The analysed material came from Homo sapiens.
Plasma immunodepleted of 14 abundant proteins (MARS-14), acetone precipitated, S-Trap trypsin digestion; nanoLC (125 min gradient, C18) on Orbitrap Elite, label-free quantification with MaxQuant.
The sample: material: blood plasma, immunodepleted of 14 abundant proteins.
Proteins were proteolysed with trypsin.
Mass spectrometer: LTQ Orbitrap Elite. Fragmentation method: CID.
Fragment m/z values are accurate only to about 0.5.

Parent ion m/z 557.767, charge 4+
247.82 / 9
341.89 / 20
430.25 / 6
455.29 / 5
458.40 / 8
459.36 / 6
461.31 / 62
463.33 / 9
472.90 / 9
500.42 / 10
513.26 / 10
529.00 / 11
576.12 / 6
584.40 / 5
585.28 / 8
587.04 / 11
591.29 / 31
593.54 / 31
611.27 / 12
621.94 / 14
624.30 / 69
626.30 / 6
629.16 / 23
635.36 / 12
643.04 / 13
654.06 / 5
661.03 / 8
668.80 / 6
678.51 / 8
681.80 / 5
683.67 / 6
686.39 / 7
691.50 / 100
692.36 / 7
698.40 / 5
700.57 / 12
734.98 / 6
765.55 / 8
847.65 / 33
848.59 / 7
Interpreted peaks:
y7^2: 463.33
y8^2: 529.00
y9^2: 593.54
y10^2: 643.04
y11^2: 691.50
y11^3: 461.31
y14^3: 591.29
y15^3: 624.30
y16^3: 686.39
b4: 458.40
b6: 700.57
b7: 847.65
b8^2: 472.90
b10^2: 587.04
b7 M+1: 848.59
Top candidate: [Formyl]-GSWVNKFPVEMTHNHNFR
ID confidence: 65%
Also possible: GSWVNK[Formyl]FPVEMTHNHNFR 10%; GS[Formyl]WVNKFPVEMTHNHNFR 5%; anything else 20%